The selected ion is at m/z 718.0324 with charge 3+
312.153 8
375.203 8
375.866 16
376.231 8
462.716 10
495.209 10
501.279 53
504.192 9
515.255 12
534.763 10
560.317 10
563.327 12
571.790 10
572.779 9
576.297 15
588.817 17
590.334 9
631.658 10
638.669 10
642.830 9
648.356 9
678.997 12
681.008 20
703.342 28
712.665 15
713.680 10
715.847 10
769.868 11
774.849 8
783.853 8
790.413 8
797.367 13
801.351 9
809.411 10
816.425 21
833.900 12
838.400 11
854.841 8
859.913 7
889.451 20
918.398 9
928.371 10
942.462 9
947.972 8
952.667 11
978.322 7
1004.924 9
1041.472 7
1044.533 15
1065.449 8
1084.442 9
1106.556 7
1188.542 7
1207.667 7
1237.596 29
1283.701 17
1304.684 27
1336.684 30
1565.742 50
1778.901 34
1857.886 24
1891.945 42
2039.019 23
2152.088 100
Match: LFNLVHQAYEVLSDPQTR, carrying a sodium ion in place of a proton (+21.982 Da) at an undetermined site [weak, 40%]
Observed mass: 2151.075 Da
Ion assignments:
  375.203 b3
  501.279 y4
  703.342 y6
  774.849 y13-NH3++
  816.425 y7
  889.451 y15++
  1237.596 b10
  1336.684 b11
  1565.742 y13
  1891.945 y16
  2039.019 y17
  2152.088 p

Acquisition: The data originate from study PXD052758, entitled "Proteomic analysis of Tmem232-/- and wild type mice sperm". Organism(s): Mus musculus. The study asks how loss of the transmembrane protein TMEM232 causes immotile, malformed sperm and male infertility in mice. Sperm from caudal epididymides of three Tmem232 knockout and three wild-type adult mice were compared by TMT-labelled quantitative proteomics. Recorded for this sample: material: sperm from caudal epididymis; time: 8 weeks old; multiplexed genotypes: Tmem232 knockout and wild type. Enzyme: trypsin. Source instrument: timsTOF Pro. The peak lists were processed by MaxQuant, which moves fragments of known charge to their 1+ m/z.